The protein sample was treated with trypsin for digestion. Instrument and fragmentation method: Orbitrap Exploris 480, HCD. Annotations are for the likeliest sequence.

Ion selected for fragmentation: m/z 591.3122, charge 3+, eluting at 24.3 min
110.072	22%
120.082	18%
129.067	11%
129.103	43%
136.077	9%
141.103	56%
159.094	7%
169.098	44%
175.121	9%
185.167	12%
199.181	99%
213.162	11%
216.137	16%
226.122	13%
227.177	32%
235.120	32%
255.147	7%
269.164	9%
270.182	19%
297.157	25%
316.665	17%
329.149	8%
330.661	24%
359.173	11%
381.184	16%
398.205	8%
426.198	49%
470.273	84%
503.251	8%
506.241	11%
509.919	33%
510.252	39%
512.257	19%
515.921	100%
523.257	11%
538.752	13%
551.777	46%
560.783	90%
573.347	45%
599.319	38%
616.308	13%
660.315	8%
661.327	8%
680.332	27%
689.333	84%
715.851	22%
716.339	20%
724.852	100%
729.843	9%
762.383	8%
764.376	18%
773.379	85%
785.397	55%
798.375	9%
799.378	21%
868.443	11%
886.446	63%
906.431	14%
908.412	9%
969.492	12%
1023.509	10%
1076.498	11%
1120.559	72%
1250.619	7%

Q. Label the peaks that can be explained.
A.
110.072 imm(H)
129.067 internal AG
141.103 internal PA-CO
159.094 imm(W)
169.098 internal PA
175.121 y1
199.181 a2
226.122 internal PAG
227.177 b2
235.120 internal PH
255.147 y2-NH3
297.157 internal PAGA
329.149 internal AGAE
426.198 internal PAGAE
470.273 y4
503.251 y8-H2O^2
512.257 y8^2
515.921 y14^3
523.257 internal PAGAEP
551.777 y9-H2O^2
560.783 y9^2
599.319 y5
680.332 y12-H2O^2
689.333 y12^2
715.851 y13-H2O^2
716.339 y13-NH3^2
724.852 y13^2
764.376 y14-H2O^2
773.379 y14^2
785.397 y6
868.443 y7-H2O
886.446 y7
1023.509 y8
1120.559 y9

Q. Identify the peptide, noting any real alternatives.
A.
- LLPAGAEPHTWEPTPR [confident]